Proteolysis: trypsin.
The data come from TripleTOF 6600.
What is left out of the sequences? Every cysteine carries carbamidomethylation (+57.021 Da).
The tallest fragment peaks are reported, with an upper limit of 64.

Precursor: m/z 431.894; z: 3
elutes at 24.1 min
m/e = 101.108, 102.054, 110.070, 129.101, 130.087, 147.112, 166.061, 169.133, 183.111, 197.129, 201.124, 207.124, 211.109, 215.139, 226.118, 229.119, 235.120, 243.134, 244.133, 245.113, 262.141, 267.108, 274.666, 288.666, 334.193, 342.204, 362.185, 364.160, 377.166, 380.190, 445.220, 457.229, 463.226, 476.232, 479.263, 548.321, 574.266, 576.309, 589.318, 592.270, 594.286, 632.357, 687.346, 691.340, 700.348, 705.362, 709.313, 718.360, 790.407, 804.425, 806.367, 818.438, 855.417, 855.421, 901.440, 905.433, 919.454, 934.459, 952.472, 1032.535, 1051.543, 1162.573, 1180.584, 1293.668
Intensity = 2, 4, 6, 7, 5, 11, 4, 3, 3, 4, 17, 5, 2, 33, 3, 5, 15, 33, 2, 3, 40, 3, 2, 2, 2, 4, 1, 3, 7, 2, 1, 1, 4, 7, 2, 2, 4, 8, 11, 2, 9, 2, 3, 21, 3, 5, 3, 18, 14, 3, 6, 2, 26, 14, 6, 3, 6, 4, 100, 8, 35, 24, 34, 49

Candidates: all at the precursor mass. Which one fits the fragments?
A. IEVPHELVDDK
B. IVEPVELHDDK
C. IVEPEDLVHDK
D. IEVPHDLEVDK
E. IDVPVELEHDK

The answer is A, IEVPHELVDDK. Matching b and y ions: 17 for A, 8 for B, 7 for C, 14 for D and 5 for E.

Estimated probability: 0.99
Peak annotations:
y1: 147.11
y2: 262.14
y3: 377.17
y4: 476.23
y5: 589.32
y6: 718.36
y7: 855.42
y8: 952.47
y9: 1051.54
y10: 1180.58
b2: 243.13
b3: 342.20
b5: 576.31
b5++: 288.67
b6: 705.36
b7: 818.44
b9: 1032.54
y1-H2O: 129.10
y1-NH3: 130.09
y2-H2O: 244.13
y2-NH3: 245.11
y6-H2O: 700.35
y8-H2O: 934.46
y10-H2O: 1162.57
b6-H2O: 687.35
a2: 215.14
a5: 548.32
p: 1293.67
internal VP-CO: 169.13
internal VP: 197.13
internal EV-CO: 201.12
internal PH-CO: 207.12
internal EV-H2O: 211.11
internal EV: 229.12
internal PH: 235.12
internal HE: 267.11
internal PHE: 364.16
internal HEL: 380.19
internal ELVD: 457.23
internal EVPH: 463.23
internal HELV: 479.26
internal PHELVD: 691.34
Imm-K: 101.11
Imm-E: 102.05
Imm-H: 110.07